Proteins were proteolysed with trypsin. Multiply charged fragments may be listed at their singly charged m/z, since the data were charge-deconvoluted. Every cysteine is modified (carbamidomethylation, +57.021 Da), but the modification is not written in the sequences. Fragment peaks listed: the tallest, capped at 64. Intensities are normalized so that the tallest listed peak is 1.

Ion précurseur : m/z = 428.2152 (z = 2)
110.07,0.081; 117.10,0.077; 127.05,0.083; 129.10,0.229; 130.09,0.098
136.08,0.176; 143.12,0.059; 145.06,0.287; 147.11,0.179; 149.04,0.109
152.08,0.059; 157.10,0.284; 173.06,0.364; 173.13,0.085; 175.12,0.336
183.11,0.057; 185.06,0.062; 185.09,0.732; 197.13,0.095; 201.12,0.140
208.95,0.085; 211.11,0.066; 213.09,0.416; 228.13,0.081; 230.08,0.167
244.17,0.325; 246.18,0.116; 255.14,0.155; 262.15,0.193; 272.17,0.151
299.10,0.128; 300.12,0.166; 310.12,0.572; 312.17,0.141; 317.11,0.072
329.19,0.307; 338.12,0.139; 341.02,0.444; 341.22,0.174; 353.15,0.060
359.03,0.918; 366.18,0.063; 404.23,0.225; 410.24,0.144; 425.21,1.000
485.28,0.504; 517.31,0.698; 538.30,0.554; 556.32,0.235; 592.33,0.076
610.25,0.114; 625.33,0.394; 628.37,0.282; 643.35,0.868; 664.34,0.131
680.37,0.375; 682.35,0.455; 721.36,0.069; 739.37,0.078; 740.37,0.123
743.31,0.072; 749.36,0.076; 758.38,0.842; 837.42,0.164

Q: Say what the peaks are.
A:
175.12 → y1 +R
329.19 → y3 +PG
485.28 → y5 +GV
556.32 → y6 +A
643.35 → y7 +S
758.38 → y8 +D
213.09 → b2 +PD
300.12 → b3 +S
312.17 → y3-NH3
740.37 → y8-H2O
353.15 → b4-H2O
185.09 → a2
228.13 → int(AGV)

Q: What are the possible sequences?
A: PDSAGVPGR
Certainty: 90%
Close rivals: -

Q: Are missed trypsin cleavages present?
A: The peptide contains none.

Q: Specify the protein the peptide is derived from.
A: Coilin isoform X1 (LOC104236869, A0A1U7XEA1, Nicotiana sylvestris), residues 711 to 719 (not unique: other genes encoding it, 4).